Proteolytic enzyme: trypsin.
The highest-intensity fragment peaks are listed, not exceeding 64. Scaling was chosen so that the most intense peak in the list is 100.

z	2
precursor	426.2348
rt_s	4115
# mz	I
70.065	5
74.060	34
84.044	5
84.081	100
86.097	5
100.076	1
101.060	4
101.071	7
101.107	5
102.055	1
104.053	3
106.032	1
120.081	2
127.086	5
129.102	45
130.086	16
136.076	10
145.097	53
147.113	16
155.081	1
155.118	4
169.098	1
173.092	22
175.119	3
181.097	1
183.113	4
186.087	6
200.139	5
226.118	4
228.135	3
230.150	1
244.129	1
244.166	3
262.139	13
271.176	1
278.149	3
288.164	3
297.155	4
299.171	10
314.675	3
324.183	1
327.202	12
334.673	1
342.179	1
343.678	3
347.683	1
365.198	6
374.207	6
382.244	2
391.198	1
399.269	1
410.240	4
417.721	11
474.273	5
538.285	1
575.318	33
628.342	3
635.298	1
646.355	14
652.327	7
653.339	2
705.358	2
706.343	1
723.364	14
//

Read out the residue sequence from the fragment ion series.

Since the precursor at m/z 426.2348 has charge 2+, its neutral mass is 850.455 Da.

y series from the C-terminal end, starting value H2O + H+ (19.018):
y1 147.113: +128.095 = K
y2 262.139: +115.026 = D
y4 538.285: +276.146 = a gap that may be L/I + Y (this step gives no order)
y5 652.327: +114.042 = N
y6 723.364: +71.037 = A
The last y ion falls 128.10 short of MH+, which corresponds to K

With a proton (1.007) as the starting point, the b ladder from the N-terminus reads:
b2 200.139: +199.132 = a gap that may be A + K (this step gives no order)
b 705.358: +505.219 = an unassigned stretch
From the final b ion to the whole peptide (MH+ minus water): 128.09 = K

Result: KAN[276.146 Da]DK, incomplete where a mass is shown.

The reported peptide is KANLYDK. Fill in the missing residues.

Gap 276.146 -> LY (276.147)
Its calculated mass is 850.455 Da, and the precursor gives 850.455.

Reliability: secure, 98%
Peak labels:
147.113 → y1
262.139 → y2
538.285 → y4
652.327 → y5
723.364 → y6
200.139 → b2
705.358 → b6
129.102 → y1-18
130.086 → y1-17
244.129 → y2-18
635.298 → y5-17
706.343 → y6-17
183.113 → b2-17
297.155 → b3-17
410.240 → b4-17
101.107 → a1
417.721 → parent-17^2
299.171 → ANL internal
391.198 → NLY internal
84.081 → Imm-K-17
86.097 → Imm-L/I
136.076 → Imm-Y